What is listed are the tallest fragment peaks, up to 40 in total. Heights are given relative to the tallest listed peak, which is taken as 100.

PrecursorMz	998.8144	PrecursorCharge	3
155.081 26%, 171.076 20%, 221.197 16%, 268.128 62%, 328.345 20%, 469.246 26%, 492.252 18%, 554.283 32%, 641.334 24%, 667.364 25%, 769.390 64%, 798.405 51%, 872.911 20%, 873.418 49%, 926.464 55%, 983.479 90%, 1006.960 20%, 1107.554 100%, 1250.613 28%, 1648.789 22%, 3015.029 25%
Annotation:
641.33 y7
769.39 y9
469.25 y11²⁺
1107.55 y13
554.28 y13²⁺
872.91 y20²⁺
667.36 b4
798.41 b5
926.46 b6
983.48 b7
1250.61 b10
155.08 internal GP
171.08 internal P(ox)G
268.13 internal GPP(ox)
Best candidate: (itraq8)-GFTGMQGPP(ox)GPP(ox)GPSGEP(ox)GPAGASGPAGPR
Reliability: 30%
Runners-up: none close
Measured neutral mass: 2993.421 Da

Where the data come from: Sample origin: Ctenopharyngodon idella. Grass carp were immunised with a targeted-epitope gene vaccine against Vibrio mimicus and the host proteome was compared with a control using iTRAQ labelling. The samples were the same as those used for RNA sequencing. The proteins underwent trypsin digestion. Spectrometer: Q Exactive.